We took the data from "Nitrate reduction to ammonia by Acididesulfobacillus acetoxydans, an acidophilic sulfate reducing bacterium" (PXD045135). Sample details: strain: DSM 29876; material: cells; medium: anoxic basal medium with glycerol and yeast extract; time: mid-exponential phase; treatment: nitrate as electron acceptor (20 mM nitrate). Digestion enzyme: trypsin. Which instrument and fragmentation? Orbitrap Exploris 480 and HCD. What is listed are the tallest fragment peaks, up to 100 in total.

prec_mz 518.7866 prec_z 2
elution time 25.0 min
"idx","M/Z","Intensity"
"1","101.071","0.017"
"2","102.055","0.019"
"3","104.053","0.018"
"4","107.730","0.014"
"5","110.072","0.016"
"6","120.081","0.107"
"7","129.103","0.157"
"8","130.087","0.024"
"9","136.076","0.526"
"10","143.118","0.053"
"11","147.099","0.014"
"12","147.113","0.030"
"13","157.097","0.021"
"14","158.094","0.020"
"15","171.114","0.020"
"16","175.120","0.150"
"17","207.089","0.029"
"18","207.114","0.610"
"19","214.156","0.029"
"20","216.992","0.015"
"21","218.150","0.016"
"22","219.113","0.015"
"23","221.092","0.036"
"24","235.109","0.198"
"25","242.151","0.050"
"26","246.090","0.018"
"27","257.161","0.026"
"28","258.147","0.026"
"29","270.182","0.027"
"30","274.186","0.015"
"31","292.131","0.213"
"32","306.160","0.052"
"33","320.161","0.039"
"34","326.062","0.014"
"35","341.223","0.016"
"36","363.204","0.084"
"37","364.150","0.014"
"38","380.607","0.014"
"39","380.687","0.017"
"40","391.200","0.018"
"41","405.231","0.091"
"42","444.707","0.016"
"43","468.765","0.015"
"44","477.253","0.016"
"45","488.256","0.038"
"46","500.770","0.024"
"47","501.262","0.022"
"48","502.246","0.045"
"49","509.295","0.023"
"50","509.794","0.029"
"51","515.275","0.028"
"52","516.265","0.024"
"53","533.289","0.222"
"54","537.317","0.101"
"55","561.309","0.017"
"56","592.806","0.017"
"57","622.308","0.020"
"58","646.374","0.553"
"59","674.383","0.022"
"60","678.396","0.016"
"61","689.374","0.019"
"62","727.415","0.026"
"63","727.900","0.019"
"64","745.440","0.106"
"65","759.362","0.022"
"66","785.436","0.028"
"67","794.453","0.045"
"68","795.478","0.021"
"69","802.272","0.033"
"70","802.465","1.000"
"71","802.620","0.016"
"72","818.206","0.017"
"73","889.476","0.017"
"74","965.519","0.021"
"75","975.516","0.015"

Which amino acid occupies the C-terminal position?
R (arginine).

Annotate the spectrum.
{"y1": 175.120, "y2": 306.160, "y3": 405.231, "y4": 533.289, "y5": 646.374, "y6": 745.440, "y7": 802.465, "b2": 235.109, "b3": 292.131, "b4": 391.200, "y1-NH3": 158.094, "y4-H2O": 515.275, "y4-NH3": 516.265, "y7-NH3": 785.436, "a2": 207.114, "a4": 363.204, "internal GV-CO": 129.103, "internal GV": 157.097, "internal LQ-CO": 214.156, "internal YG": 221.092, "internal LQ": 242.151, "internal GVL": 270.182, "internal YGV": 320.161, "internal VLQ": 341.223, "immonium Q": 101.071, "immonium M": 104.053, "immonium Y": 136.076}

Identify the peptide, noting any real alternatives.
AYGVLQVMR
How sure: 0.99
Could also be: none

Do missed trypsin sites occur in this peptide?
Missed sites: 0.

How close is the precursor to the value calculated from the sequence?
Using the theoretical m/z of 518.7840, one obtains an error of +4.9 ppm.